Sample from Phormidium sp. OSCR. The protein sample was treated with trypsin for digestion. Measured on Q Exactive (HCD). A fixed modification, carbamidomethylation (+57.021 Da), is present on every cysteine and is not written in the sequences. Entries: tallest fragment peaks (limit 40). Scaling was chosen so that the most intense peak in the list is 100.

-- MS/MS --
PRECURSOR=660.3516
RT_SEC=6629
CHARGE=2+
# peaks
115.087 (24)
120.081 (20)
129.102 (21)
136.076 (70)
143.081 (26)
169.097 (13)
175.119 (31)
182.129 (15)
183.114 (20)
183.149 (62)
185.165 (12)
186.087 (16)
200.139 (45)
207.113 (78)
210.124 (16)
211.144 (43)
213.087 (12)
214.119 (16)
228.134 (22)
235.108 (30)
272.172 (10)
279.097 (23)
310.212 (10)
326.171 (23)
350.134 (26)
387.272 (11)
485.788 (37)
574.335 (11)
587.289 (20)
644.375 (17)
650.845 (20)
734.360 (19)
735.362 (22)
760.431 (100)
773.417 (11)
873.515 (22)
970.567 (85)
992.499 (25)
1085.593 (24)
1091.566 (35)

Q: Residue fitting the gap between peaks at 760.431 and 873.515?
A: A gap of 113.084 fits leucine or isoleucine (L/I), residue mass 113.084.

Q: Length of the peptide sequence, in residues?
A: A total of 12 residues.

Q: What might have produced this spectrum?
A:
* AYDPIVSQTGLR (very high, 99%)

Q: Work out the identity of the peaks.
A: y7 (760.431); y9 (970.567); a2 (207.113); immonium Y (136.076); int. PI-CO (183.149); int. PI (211.144); y9++ (485.788); y1 (175.119); b2 (235.108); b3 (350.134); y10 (1085.593); int. DPI (326.171); int. YD (279.097); y8 (873.515); int. DP (213.087); y5 (574.335); int. PIV (310.212)
Apparently also in the isolation window: AAAANYFKQDQEAADLVR/3 at m/z 661.00, with b2 (143.081); b3 (214.119); y3 (387.272); y6 (644.375); y7 (773.417)